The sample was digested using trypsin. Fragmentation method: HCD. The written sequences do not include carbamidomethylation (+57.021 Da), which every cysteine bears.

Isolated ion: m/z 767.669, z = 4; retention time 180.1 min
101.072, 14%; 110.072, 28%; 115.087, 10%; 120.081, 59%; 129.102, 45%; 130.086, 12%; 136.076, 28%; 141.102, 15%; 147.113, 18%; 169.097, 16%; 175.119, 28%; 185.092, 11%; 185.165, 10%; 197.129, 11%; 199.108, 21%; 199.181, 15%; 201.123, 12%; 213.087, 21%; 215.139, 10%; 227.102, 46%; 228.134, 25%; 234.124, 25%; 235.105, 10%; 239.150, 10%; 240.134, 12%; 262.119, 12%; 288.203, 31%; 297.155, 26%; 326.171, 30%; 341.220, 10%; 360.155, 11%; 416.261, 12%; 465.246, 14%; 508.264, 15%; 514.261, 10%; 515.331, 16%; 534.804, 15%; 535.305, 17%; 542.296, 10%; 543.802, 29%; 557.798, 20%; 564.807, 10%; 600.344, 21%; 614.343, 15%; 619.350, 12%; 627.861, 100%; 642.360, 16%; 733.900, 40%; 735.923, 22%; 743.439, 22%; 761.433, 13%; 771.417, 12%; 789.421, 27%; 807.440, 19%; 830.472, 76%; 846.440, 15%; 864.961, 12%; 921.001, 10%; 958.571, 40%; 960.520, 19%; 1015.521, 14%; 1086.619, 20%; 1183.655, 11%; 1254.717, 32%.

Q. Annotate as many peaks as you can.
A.
175.119  y1
288.203  y2
416.261  y3
515.331  y4
743.439  y6
830.472  y7
958.571  y8
1086.619  y9
1254.717  y11
627.861  y11++
733.900  y13++
807.440  y14++
921.001  y16++
514.261  b4
642.360  b5
789.421  b6
1015.521  b8
508.264  b8++
557.798  b9++
614.343  b10++
535.305  y9-NH3++
619.350  y11-NH3++
771.417  b6-H2O
215.139  a2
761.433  a6
141.102  internal PA-CO
169.097  internal PA
185.092  internal PD-CO
199.108  internal PE-CO
213.087  internal PD
227.102  internal PE
228.134  internal IN
234.124  internal NF-CO
262.119  internal NF
297.155  internal PAQ
326.171  internal PEV
341.220  internal IIN
360.155  internal FPD
101.072  immonium Q
120.081  immonium F

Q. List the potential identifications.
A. {"EIRDKFPEVIINFPDPAQKSDIVQLR": "secure, 99%"}

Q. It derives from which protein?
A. Vigilin (HDLBP, Q00341), residues 532 to 557.